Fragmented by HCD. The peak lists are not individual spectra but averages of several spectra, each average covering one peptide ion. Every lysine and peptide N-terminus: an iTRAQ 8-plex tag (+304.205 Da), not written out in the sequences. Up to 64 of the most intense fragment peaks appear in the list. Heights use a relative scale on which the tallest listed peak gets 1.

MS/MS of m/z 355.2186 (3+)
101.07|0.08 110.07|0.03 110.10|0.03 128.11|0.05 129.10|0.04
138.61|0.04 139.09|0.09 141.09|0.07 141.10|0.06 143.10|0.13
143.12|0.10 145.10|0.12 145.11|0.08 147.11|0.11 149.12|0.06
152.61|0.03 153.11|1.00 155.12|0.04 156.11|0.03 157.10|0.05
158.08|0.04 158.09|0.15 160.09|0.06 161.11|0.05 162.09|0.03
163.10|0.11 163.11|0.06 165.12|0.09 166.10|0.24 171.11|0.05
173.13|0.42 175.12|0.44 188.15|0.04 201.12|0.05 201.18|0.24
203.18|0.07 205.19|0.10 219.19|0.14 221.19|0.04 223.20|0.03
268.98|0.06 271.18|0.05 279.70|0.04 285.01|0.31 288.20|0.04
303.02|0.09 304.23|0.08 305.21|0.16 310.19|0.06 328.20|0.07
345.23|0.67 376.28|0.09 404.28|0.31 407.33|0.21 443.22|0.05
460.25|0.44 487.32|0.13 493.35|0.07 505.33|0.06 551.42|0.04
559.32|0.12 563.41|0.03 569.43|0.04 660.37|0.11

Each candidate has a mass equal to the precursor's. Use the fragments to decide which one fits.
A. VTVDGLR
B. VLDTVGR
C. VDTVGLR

A
For the b and y ions, the match counts are 8 for A, 4 for B and 5 for C.

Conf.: 99%
Ion assignments:
* 158.09 = y1-NH3
* 175.12 = y1
* 271.18 = y2-NH3
* 288.20 = y2
* 305.21 = cleaved tag
* 328.20 = y3-NH3
* 345.23 = y3
* 404.28 = b1
* 443.22 = y4-NH3
* 460.25 = y4
* 487.32 = b2-H2O
* 505.33 = b2
* 559.32 = y5
* 660.37 = y6